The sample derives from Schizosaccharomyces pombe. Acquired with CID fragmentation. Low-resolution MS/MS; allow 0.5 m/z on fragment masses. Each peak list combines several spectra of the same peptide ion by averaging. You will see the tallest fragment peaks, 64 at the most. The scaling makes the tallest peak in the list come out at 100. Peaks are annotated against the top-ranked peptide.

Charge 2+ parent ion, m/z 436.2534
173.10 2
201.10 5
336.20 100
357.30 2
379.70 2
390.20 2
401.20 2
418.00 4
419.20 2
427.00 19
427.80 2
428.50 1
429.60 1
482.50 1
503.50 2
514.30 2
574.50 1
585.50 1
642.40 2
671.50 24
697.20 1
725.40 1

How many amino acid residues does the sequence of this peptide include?
Length: 8 residues.

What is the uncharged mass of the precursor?
870.492 Da. Working: subtract the proton mass 1.00728 from the m/z, then multiply by 2.

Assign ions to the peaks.
503.50: y4 | 671.50: y6 | 336.20: y6^2 | 201.10: b2 | 427.00: precursor-H2O^2

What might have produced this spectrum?
1. ISPAIQSR (confidence 99%)

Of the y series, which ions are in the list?
y4 and y6.

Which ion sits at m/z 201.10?
The peak at m/z 201.10 comes from b2, that is, the first 2 residues (IS), charge 1+.

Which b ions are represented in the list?
b2.